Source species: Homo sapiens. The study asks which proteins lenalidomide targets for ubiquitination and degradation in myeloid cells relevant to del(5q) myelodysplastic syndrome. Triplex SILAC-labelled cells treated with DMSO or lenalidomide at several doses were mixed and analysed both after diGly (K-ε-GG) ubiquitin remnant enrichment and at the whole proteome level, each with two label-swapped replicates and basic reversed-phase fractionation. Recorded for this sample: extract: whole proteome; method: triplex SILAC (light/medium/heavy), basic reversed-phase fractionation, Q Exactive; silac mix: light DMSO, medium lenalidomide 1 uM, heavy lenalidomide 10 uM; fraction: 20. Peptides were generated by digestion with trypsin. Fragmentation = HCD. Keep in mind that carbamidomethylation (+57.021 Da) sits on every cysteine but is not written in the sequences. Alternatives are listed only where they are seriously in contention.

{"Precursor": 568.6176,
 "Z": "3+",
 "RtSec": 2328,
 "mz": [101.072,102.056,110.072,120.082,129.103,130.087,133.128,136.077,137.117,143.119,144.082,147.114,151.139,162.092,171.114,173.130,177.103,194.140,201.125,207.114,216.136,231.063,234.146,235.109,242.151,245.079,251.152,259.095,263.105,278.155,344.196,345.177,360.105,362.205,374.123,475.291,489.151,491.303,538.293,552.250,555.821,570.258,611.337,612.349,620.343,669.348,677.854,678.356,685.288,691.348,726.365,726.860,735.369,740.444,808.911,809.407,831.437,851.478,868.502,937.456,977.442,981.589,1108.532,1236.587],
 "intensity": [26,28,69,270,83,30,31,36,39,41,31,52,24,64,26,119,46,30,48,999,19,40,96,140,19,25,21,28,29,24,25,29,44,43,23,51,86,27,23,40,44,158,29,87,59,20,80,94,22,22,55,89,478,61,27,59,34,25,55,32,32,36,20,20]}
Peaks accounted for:
147.114 y1 +K
234.146 y2 +S
362.205 y3 +Q
475.291 y4 +L
612.349 y5 +H
740.444 y6 +K
868.502 y7 +Q
981.589 y8 +I
491.303 y8++
555.821 y9++ +E
620.343 y10++ +E
677.854 y11++ +D
735.369 y12++ +D
808.911 y13++ +F
235.109 b2 +SF
129.103 y1-H2O
130.087 y1-NH3
216.136 y2-H2O
344.196 y3-H2O
345.177 y3-NH3
851.478 y7-NH3
611.337 y10-H2O++
669.348 y11-NH3++
726.365 y12-H2O++
726.860 y12-NH3++
207.114 a2
231.063 int(DD)
242.151 int(IQ)
245.079 int(DE)
251.152 int(HL)
259.095 int(EE)
263.105 int(FD)
360.105 int(DDE)
374.123 int(DEE)
489.151 int(DDEE)
101.072 Imm-Q
102.056 Imm-E
110.072 Imm-H
120.082 Imm-F
678.356 y11++ isotope
Possible peptides:
- SFDDEEIQKHLQSK [high, 99%]
Elemental formula: C73H114N20O27
Theoretical neutral mass: 1702.8162 Da
Explained intensity: 78%
Bonds covered: 13 of 13
Protein match: A-kinase anchor protein 8 (AKAP8, O43823)
Taxon: Homo sapiens
Measured neutral mass: 1702.831 Da
Order taken from the database: none